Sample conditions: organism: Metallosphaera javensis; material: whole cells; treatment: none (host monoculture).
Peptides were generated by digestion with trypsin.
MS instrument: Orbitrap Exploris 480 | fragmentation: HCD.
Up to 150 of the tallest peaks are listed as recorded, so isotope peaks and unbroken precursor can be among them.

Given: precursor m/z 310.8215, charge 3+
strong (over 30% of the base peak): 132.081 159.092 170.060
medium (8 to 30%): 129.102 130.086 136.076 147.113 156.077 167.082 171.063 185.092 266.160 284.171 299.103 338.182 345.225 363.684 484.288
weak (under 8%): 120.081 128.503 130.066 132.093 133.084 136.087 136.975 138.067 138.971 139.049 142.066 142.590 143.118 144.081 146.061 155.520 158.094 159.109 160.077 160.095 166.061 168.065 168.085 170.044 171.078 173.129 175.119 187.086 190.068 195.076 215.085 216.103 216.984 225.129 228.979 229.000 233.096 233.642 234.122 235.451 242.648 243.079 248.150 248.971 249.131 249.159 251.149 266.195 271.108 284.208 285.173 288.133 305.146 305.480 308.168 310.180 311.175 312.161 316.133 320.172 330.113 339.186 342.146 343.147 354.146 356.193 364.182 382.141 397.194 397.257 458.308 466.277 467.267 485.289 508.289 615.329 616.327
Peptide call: WEMSLHK
Match confidence: confident, 99%
Molecular formula: C42H63N11O11S | Monoisotopic mass: 929.4429 Da | Error: -0.3 ppm | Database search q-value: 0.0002 | Order not fixed by the main ion series: W1-E2
Labelled peaks:
- 129.102: y1-H2O
- 130.086: y1-NH3
- 142.590: y2++
- 147.113: y1
- 159.092: Imm-W
- 160.095: Imm-W 13C
- 233.642: y4-H2O++
- 242.648: y4++
- 266.160: y2-H2O
- 284.171: y2
- 285.173: y2 13C
- 288.133: a2
- 305.146: parent-NH3+++
- 305.480: parent-NH3+++ 13C
- 308.168: y5++
- 316.133: b2
- 320.172: int SLH-H2O
- 338.182: int SLH
- 339.186: int SLH 13C
- 363.684: y6-H2O++
- 364.182: y6-H2O++ 13C
- 397.257: y3
- 466.277: y4-H2O
- 467.267: y4-NH3
- 484.288: y4
- 485.289: y4 13C
- 615.329: y5
- 616.327: y5 13C